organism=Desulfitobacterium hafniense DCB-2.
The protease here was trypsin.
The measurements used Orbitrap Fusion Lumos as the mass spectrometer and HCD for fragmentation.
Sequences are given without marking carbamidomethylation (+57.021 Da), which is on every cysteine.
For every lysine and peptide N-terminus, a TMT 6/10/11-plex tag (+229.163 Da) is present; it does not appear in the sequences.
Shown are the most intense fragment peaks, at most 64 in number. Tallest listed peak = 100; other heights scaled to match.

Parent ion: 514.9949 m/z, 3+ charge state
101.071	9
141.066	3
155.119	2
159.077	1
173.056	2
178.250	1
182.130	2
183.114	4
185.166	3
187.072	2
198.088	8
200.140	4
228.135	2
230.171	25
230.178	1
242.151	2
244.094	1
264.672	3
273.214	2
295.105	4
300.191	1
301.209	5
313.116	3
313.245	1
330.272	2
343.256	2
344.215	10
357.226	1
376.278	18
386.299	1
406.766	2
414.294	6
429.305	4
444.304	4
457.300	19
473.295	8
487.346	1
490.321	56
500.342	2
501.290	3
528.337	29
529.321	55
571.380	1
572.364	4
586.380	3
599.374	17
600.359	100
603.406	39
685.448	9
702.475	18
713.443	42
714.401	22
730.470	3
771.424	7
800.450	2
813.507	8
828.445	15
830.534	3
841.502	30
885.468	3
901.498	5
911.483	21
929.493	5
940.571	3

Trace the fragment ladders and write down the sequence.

The precursor at m/z 514.9949, charge 3+, has a neutral mass of 1541.963 Da.

With water plus a proton (19.018) as the starting point, the y ladder from the C-terminus reads:
y1 376.278: +357.260 = K(+229.16)
y2 490.321: +114.043 = N
y3 603.406: +113.085 = L/I
y4 702.475: +99.069 = V
y5 830.534: +128.059 = Q
Step from the final y ion to the whole peptide (MH+): 712.44 = a stretch that the mass alone does not identify

b series, reading in from the N-terminus, initial value a proton (1.007):
b1 301.209: +300.202 = A with the terminal +229.16
b2 414.294: +113.085 = L/I
b3 529.321: +115.027 = D
b4 600.359: +71.038 = A
b5 713.443: +113.084 = L/I
b6 841.502: +128.059 = Q
b7 940.571: +99.069 = V
How far from the last b ion to MH+ minus water? 584.39 = a stretch that the mass alone does not identify

Record: peptide ALDAIQVLNK, matched; mass 1541.955 Da, calculated. Note that the steps do not separate L from I.

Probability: 99%
Fragment annotation: Imm-Q at 101.071, internal DA-28 at 159.077, internal DA at 187.072, internal QV-28 at 200.140, internal QV at 228.135, whole tag at 230.171, internal IQ at 242.151, a1 at 273.214, b1 at 301.209, y1 at 376.278, a2 at 386.299, b2 at 414.294, y2-17 at 473.295, y2 at 490.321, b3 at 529.321, a4 at 572.364, y3-17 at 586.380, b4 at 600.359, y3 at 603.406, y4-17 at 685.448, y4 at 702.475, b5 at 713.443, y5-17 at 813.507, y5 at 830.534, b6 at 841.502, b7 at 940.571